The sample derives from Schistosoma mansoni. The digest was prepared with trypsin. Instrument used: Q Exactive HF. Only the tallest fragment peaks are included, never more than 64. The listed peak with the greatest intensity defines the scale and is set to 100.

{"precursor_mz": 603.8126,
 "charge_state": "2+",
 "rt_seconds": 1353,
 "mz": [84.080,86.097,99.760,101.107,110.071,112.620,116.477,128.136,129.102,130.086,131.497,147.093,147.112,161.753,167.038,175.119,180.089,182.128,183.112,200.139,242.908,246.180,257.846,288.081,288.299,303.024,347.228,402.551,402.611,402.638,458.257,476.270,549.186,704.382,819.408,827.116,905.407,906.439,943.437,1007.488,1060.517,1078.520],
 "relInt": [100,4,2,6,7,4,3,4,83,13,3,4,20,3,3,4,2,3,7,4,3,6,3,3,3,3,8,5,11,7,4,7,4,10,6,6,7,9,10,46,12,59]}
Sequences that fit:
* KATSDLDETVK (near certain, 99%)
Molecular formula: C50H87N13O21 | Monoisotopic mass: 1205.6139 Da | Precursor mass error: -2.7 ppm | Explained intensity: 81% | Bonds covered: 9 of 10 | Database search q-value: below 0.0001 | Taxon: Schistosoma mansoni | Order taken from the database: L6-D7
Ions assigned: 147.112: y1; 246.180: y2; 347.228: y3; 476.270: y4; 704.382: y6; 819.408: y7; 906.439: y8; 1007.488: y9; 1078.520: y10; 200.139: b2; 1060.517: b10; 129.102: y1-H2O; 130.086: y1-NH3; 458.257: y4-H2O; 182.128: b2-H2O; 183.112: b2-NH3; 943.437: b9-H2O; 101.107: a1; 84.080: Imm-K-NH3; 86.097: Imm-L/I